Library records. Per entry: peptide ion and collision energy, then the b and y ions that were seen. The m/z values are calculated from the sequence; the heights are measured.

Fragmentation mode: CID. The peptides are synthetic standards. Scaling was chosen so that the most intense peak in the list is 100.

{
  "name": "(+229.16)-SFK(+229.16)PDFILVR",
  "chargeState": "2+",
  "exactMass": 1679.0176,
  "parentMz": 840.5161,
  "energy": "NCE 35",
  "mz": [317.202, 387.271, 464.271, 500.355, 517.308, 590.842, 608.884, 647.424, 682.419, 703.926, 753.460, 762.451, 821.529, 859.504, 1033.608, 1180.677, 1216.761, 1293.761, 1363.830, 1406.845, 1505.913],
  "int": [1, 2, 3, 2, 20, 6, 3, 100, 5, 31, 13, 14, 25, 15, 70, 2, 3, 4, 3, 5, 9],
  "annotation": ["b1", "y3", "b2", "y4", "b5 2+", "b6 2+", "y8 2+", "y5", "y9 2+", "b8 2+", "b9 2+", "y6", "b3", "y7", "b5", "b6", "y8", "b7", "y9", "b8", "b9"]
}

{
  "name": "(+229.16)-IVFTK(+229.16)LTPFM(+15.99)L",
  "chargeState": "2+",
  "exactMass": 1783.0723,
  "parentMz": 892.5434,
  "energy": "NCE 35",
  "mz": [279.137, 343.254, 426.206, 442.323, 523.258, 524.352, 547.828, 580.894, 589.391, 624.306, 631.418, 671.886, 679.944, 690.439, 721.420, 737.390, 753.478, 826.996, 1047.697, 1094.648, 1160.781, 1195.696, 1261.828, 1342.764, 1441.833, 1505.950],
  "int": [4, 16, 2, 14, 28, 17, 1, 23, 12, 10, 100, 2, 4, 9, 3, 3, 63, 73, 17, 7, 33, 10, 99, 13, 16, 3],
  "annotation": ["y2", "b1", "y3", "b2", "y4", "b5 2+", "y7 2+", "b6 2+", "b3", "y5", "b7 2+", "y9 2+", "b8 2+", "b4", "y10 2+", "y6", "b9 2+", "b10 2+", "b5", "y7", "b6", "y8", "b7", "y9", "y10", "b9"]
}

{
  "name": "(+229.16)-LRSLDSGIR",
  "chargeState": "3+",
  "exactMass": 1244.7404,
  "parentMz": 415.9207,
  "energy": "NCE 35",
  "mz": [173.116, 175.119, 216.632, 250.181, 274.145, 288.203, 293.697, 330.687, 343.254, 345.224, 350.239, 374.203, 407.753, 432.257, 451.269, 452.254, 479.780, 499.355, 536.322, 547.283, 586.387, 660.367, 747.400, 958.552],
  "int": [2, 17, 3, 11, 1, 6, 6, 3, 9, 16, 23, 2, 100, 61, 4, 6, 20, 16, 40, 17, 2, 4, 3, 4],
  "annotation": ["y3 2+", "y1", "y4 2+", "b2 2+", "y5 2+", "y2", "b3 2+", "y6 2+", "b1", "y3", "b4 2+", "y7 2+", "b5 2+", "y4", "b6 2+", "y8 2+", "b7 2+", "b2", "b8 2+", "y5", "b3", "y6", "y7", "b7"]
}

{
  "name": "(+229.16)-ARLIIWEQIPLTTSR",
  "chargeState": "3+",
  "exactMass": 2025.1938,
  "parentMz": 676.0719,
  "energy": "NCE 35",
  "mz": [229.158, 232.627, 262.151, 301.207, 337.695, 342.242, 363.199, 394.237, 398.784, 457.308, 464.246, 491.824, 522.788, 556.345, 570.393, 577.330, 615.828, 620.374, 683.477, 725.443, 728.912, 781.985, 785.454, 787.467, 796.561, 832.508, 863.504, 883.032, 915.526, 926.548, 982.640, 1044.568, 1111.682, 1230.648, 1239.741, 1352.825],
  "int": [2, 10, 1, 2, 7, 3, 2, 1, 7, 1, 12, 14, 1, 35, 3, 7, 4, 100, 3, 3, 2, 7, 1, 12, 7, 5, 3, 4, 15, 8, 4, 5, 6, 3, 7, 6],
  "annotation": ["b2 2+", "y4 2+", "y2", "b1", "y6 2+", "b4 2+", "y3", "y7 2+", "b5 2+", "b2", "y4", "b6 2+", "y9 2+", "b7 2+", "b3", "y5", "y10 2+", "b8 2+", "b4", "b10 2+", "y12 2+", "b11 2+", "y13 2+", "y7", "b5", "b12 2+", "y14 2+", "b13 2+", "y8", "b14 2+", "b6", "y9", "b7", "y10", "b8", "b9"]
}

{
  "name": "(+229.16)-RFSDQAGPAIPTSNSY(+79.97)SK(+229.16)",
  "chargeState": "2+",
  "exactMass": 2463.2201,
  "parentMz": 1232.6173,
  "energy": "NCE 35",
  "mz": [376.276, 386.271, 463.308, 620.372, 685.375, 706.337, 735.399, 737.363, 779.415, 793.369, 863.457, 907.412, 934.494, 991.516, 994.444, 1001.467, 1095.492, 1159.606, 1192.545, 1272.690, 1305.629, 1376.666, 1470.790, 1473.719, 1530.740, 1557.822, 1601.777, 1671.865, 1729.836, 1844.863],
  "int": [4, 1, 2, 17, 1, 1, 42, 3, 1, 3, 3, 3, 6, 8, 4, 1, 8, 11, 100, 40, 4, 2, 3, 4, 4, 1, 2, 2, 2, 1],
  "annotation": ["y1", "b1", "y2", "b3", "b11 2+", "y3", "b4", "y11 2+", "b13 2+", "y4", "b5", "y5", "b6", "b7", "y6", "b16 2+", "y7", "b9", "y8", "b10", "y9", "y10", "b12", "y11", "y12", "b13", "y13", "b14", "y14", "y15"]
}

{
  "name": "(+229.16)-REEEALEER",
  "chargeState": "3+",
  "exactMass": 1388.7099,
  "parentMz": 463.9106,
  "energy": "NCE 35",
  "mz": [175.119, 258.161, 304.162, 309.166, 322.682, 373.688, 387.203, 422.722, 433.204, 479.264, 543.785, 546.288, 608.306, 617.325, 746.368, 844.436],
  "int": [9, 2, 37, 4, 7, 4, 11, 7, 5, 11, 100, 5, 30, 17, 3, 1],
  "annotation": ["y1", "b2 2+", "y2", "y5 2+", "b3 2+", "y6 2+", "b4 2+", "b5 2+", "y3", "b6 2+", "b7 2+", "y4", "b8 2+", "y5", "y6", "b5"]
}

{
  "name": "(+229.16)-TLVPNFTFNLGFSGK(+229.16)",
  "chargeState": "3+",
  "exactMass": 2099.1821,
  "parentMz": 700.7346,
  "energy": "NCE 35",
  "mz": [331.218, 376.276, 419.255, 433.297, 444.302, 476.277, 520.329, 543.370, 549.811, 600.335, 667.398, 673.869, 724.419, 754.466, 779.417, 828.951, 837.503, 901.534, 951.546, 1002.582, 1098.615, 1149.651, 1199.662, 1263.693],
  "int": [1, 28, 5, 100, 4, 3, 74, 65, 8, 4, 36, 5, 76, 5, 6, 1, 6, 14, 5, 8, 1, 8, 1, 5],
  "annotation": ["b1", "y1", "y6 2+", "y2", "b2", "y7 2+", "y3", "b3", "y8 2+", "y9 2+", "y4", "y10 2+", "y5", "b5", "y12 2+", "y13 2+", "y6", "b6", "y7", "b7", "y8", "b8", "y9", "b9"]
}

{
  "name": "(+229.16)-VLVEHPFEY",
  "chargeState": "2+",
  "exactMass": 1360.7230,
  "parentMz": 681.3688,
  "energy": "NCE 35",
  "mz": [311.124, 329.239, 346.656, 404.250, 442.323, 452.776, 458.192, 526.311, 541.391, 555.245, 590.832, 670.434, 807.493, 1033.499],
  "int": [2, 2, 1, 20, 4, 7, 2, 30, 6, 33, 100, 20, 73, 1],
  "annotation": ["y2", "b1", "y5 2+", "b5 2+", "b2", "b6 2+", "y3", "b7 2+", "b3", "y4", "b8 2+", "b4", "b5", "y8"]
}

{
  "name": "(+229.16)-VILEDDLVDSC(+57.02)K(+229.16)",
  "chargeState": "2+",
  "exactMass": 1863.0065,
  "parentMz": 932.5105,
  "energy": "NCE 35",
  "mz": [329.239, 376.276, 442.323, 536.306, 555.407, 623.338, 684.449, 738.365, 799.476, 837.434, 914.503, 950.518, 1027.587, 1065.545, 1126.656, 1180.572, 1241.683, 1309.614, 1328.715, 1422.698, 1488.745, 1535.782],
  "int": [16, 10, 23, 7, 17, 100, 22, 30, 49, 17, 50, 41, 20, 41, 23, 23, 69, 22, 4, 25, 3, 28],
  "annotation": ["b1", "y1", "b2", "y2", "b3", "y3", "b4", "y4", "b5", "y5", "b6", "y6", "b7", "y7", "b8", "y8", "b9", "y9", "b10", "y10", "b11", "y11"]
}

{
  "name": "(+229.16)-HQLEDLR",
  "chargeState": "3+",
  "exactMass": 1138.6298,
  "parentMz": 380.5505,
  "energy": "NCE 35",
  "mz": [175.119, 184.118, 248.147, 288.203, 304.690, 323.182, 367.229, 369.211, 403.230, 426.724, 495.288, 532.273, 645.357],
  "int": [2, 2, 19, 64, 10, 2, 20, 11, 7, 100, 10, 16, 5],
  "annotation": ["y1", "b1 2+", "b2 2+", "y2", "b3 2+", "y5 2+", "b1", "b4 2+", "y3", "b5 2+", "b2", "y4", "y5"]
}

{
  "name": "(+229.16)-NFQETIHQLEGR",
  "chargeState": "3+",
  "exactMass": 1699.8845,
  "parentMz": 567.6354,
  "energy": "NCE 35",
  "mz": [175.119, 232.140, 301.666, 344.213, 361.183, 370.196, 426.738, 474.267, 477.262, 491.282, 541.783, 550.290, 602.326, 605.812, 614.320, 619.340, 670.862, 679.347, 735.383, 739.385, 748.383, 763.894, 849.430, 852.469, 953.516, 962.514, 1082.559, 1099.573],
  "int": [2, 49, 2, 9, 21, 93, 6, 65, 27, 14, 11, 47, 90, 7, 52, 23, 26, 7, 72, 100, 39, 9, 40, 13, 5, 61, 3, 3],
  "annotation": ["y1", "y2", "y5 2+", "b1", "y3", "y6 2+", "y7 2+", "y4", "y8 2+", "b2", "y9 2+", "b7 2+", "y5", "y10 2+", "b8 2+", "b3", "b9 2+", "y11 2+", "b10 2+", "y6", "b4", "b11 2+", "b5", "y7", "y8", "b6", "y9", "b7"]
}